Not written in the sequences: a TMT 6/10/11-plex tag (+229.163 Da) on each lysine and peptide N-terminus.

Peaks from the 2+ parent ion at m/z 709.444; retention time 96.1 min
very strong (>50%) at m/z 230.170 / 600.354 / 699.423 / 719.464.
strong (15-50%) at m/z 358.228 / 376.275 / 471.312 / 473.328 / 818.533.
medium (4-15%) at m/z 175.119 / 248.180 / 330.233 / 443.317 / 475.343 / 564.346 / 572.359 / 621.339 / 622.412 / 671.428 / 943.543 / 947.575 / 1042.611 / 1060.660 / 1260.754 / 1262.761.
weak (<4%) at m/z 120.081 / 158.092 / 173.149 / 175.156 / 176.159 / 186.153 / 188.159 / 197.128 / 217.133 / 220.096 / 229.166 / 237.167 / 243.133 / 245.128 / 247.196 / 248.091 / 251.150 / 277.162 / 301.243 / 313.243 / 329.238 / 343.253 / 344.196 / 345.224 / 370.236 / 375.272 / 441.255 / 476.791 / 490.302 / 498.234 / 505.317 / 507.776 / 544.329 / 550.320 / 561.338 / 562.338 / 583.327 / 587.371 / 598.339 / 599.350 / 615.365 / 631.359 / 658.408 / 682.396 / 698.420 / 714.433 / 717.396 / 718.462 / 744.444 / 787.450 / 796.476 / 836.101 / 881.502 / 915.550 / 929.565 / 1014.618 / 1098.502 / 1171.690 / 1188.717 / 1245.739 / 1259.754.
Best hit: QLEVPFVK, 0.99
Mods: only the fixed ones
Chemical formula: C62[13C]8H114N12[15N]2O16
Share of listed intensity explained: 77%
From protein: Probable proline--tRNA ligase, mitochondrial (ProRS-m, Q86P96)
Position in protein: 195-202
Organism: Drosophila melanogaster
Stretches of unproven order: none
Identified fragments: 719.464 is y4+; 600.354 is b3+; 230.170 is cleaved tag; 699.423 is b4+; 376.275 is y1+; 358.228 is b1+; 471.312 is b2+; 818.533 is y5+; 475.343 is y2+; 330.233 is a1+; 572.359 is a3+; 671.428 is a4+; 1060.660 is y7+; 947.575 is y6+; 943.543 is b6+; 622.412 is y3+; 443.317 is a2+; 1042.611 is b7+; 245.128 is PF internal; 344.196 is VPF internal; 915.550 is a6+; 796.476 is b5+; 120.081 is immonium F; 929.565 is y6-H2O+; 243.133 is LE internal; 583.327 is b3-NH3+; 217.133 is PF-CO internal; 1014.618 is a7+; 682.396 is b4-NH3+; 197.128 is VP internal

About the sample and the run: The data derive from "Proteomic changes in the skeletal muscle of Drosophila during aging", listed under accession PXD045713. The sample derives from Drosophila melanogaster. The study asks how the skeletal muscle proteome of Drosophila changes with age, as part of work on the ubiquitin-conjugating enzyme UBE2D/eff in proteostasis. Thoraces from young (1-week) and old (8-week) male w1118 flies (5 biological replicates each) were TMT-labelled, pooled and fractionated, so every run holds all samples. Sample conditions: run type: fraction series; strain: w1118; material: thorax (skeletal muscle), male; mixed conditions: age 1 week and 8 weeks; fraction: 1. Digestion protease: trypsin. Setup: Orbitrap Fusion, HCD.